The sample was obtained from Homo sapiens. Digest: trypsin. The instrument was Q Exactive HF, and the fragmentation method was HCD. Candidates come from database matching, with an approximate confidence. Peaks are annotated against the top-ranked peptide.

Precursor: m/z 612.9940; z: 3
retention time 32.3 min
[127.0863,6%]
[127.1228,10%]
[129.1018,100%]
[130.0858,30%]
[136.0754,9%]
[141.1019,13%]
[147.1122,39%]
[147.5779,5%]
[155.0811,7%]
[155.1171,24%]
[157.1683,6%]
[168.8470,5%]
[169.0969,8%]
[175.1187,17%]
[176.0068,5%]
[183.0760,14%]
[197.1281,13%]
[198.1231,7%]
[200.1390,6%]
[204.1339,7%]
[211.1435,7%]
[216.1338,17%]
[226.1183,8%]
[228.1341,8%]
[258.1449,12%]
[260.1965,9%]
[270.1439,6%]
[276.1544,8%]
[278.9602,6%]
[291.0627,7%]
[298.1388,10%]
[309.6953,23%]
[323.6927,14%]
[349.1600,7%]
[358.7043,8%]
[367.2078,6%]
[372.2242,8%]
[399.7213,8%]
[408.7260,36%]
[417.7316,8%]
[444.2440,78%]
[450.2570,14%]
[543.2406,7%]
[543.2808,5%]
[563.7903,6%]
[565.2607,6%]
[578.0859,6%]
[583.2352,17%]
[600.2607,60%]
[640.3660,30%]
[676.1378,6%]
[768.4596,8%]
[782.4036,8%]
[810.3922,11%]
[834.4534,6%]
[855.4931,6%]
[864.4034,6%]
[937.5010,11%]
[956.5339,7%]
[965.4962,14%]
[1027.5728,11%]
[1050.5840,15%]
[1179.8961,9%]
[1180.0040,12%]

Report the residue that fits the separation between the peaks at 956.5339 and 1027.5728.
The residue mass of alanine (A) is 71.0371, which matches the gap of 71.0389.

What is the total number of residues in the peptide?
The peptide has 18 residues.

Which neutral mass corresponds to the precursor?
First m/z − 1.00728, then × 3: 1835.960 Da.

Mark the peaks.
147.1122 (y1), 276.1544 (y2), 444.2440 (y4), 640.3660 (y6), 768.4596 (y7), 855.4931 (y8), 956.5339 (y9), 1027.5728 (y10), 155.1171 (b1), 543.2406 (b5), 600.2607 (b6), 349.1600 (b7++), 810.3922 (b8), 129.1018 (y1-H2O), 130.0858 (y1-NH3), 258.1449 (y2-H2O), 583.2352 (b6-NH3), 864.4034 (b9-NH3), 127.1228 (a1), 782.4036 (a8), 127.0863 (internal GP-CO), 141.1019 (internal PA-CO), 155.0811 (internal GP), 169.0969 (internal PA), 197.1281 (internal PV), 198.1231 (internal SK-H2O), 211.1435 (internal PL), 216.1338 (internal SK), 298.1388 (internal PAE)

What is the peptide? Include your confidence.
(+26.02)-KEGSDGPLATSKPVPAEK
Reliability: 85%

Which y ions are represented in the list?
y1, y2, y4, y6, y7, y8, y9 and y10.

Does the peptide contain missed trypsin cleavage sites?
The chain stayed uncut after K1, which makes 1.

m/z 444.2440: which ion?
The ion y4 gives the peak at m/z 444.2440; it corresponds to the last 4 residues (PAEK), charge 1+.